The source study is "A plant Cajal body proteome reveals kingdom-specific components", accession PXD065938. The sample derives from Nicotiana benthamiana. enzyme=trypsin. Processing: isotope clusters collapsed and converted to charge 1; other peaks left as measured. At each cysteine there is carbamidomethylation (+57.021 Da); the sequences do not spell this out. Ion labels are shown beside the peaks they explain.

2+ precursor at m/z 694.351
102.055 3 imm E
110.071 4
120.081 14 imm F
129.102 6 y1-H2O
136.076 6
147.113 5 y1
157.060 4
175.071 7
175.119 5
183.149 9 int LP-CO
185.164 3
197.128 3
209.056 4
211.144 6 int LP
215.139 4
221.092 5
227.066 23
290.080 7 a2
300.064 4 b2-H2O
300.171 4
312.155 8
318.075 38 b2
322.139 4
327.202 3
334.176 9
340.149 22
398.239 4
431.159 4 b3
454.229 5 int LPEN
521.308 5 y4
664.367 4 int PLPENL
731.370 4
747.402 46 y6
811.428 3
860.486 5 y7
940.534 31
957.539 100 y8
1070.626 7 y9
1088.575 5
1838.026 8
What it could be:
* (+42.01)-DCLPLPENLFK (confidence 0.85)
Modifications: acetylation on the N-terminus | Calculated monoisotopic mass: 1386.6853 Da | Matched intensity: 61% | Bond coverage: 6 of 10 | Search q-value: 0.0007 | Residues whose order the peaks leave open: D1-C2, P6-E7, N8-F10